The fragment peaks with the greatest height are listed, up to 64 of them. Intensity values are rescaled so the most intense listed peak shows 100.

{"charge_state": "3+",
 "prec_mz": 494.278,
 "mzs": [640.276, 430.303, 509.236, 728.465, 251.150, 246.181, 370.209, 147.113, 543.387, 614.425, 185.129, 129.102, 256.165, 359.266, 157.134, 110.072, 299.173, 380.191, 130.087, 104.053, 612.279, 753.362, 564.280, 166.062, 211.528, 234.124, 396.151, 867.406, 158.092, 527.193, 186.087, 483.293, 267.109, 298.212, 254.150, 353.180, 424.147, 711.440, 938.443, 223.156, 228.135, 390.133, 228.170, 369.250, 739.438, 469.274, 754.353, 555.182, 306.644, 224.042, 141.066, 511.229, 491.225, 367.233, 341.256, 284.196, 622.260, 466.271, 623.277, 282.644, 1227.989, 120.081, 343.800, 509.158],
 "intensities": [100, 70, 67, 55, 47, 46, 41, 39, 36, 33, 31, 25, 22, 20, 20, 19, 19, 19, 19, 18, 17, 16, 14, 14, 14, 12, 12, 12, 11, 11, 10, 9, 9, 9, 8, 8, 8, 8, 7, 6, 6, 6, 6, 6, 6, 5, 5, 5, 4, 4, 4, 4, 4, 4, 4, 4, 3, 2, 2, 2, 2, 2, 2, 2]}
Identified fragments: y1 +K (147.113) | y2 +V (246.181) | y3 +I (359.266) | y4 +A (430.303) | y5 +L (543.387) | y6 +A (614.425) | y7 +N (728.465) | b2 +IH (251.150) | b3 +E (380.191) | b4 +E (509.236) | b5 +M (640.276) | b6 +I (753.362) | b7 +N (867.406) | b8 +A (938.443) | y1-H2O (129.102) | y1-NH3 (130.087) | y2-H2O (228.170) | y3-H2O (341.256) | y7-NH3 (711.440) | b4-H2O (491.225) | b5-H2O (622.260) | a2 (223.156) | a5 (612.279) | int AL-CO (157.134) | int NA-CO (158.092) | int AL (185.129) | int NA (186.087) | int IN (228.135) | int ALA (256.165) | int HE (267.109) | int AIV (284.196) | int LAI (298.212) | int INA (299.173) | int ALAI (369.250) | int NALA (370.209) | int EEM (390.133) | int HEE (396.151) | int HEEM (527.193) | immonium M (104.053) | immonium H (110.072)
Peptide: IHEEMINALAIVK
Match confidence: 0.99
Formula: C66H113N17O19S
Share of listed intensity explained: 86%
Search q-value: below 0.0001
Organism: Bacillus subtilis
Measured neutral mass: 1479.812 Da
Order not fixed by the main ion series: I1-H2

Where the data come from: The biological source of the sample is Bacillus subtilis subsp. subtilis str. 168. Conditions of this sample: strain: 168. Enzyme: trypsin. These spectra were measured on Q Exactive.